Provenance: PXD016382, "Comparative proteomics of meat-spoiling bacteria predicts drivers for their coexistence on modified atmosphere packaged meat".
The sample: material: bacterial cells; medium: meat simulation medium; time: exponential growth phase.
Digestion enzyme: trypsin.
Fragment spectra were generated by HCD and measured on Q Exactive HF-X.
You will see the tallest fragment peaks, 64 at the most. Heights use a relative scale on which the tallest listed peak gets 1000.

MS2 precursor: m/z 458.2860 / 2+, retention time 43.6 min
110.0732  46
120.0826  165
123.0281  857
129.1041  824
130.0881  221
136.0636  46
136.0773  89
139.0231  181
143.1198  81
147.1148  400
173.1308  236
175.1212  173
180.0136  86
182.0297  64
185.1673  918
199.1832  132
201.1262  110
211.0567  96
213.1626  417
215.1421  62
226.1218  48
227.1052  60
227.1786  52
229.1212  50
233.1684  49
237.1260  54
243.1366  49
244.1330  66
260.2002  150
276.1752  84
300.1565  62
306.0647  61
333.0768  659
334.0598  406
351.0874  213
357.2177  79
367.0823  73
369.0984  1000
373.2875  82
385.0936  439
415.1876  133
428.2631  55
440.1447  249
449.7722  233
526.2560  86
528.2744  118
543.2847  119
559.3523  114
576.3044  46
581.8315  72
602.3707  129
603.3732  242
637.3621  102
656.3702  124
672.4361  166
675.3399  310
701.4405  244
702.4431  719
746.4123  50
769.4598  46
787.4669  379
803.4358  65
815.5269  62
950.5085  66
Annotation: y1 +K 147.11 | y2 +L 260.20 | y3 +I 373.29 | y5 +AD 559.35 | y6 +I 672.44 | y7 +D 787.47 | b2 +KD 244.13 | b3 +I 357.22 | b5 +AD 543.28 | b6 +I 656.37 | b7 +L 769.46 | y1-H2O 129.10 | y1-NH3 130.09 | b2-H2O 226.12 | b2-NH3 227.11 | b5-NH3 526.26 | parent-NH3++ 449.77
Best hit: KDIADILK
Certainty: very strong
Modifications: none
Calculated mass: 914.5437 Da
Precursor error: +15.0 ppm
Intensity explained: 25%
Bond coverage: 6 of 7
Source protein: Small ribosomal subunit protein uS8 (rpsH, A0AAW9K143)
Location: 34-41
Taxon: Carnobacterium maltaromaticum
Stretches of unproven order: A4-D5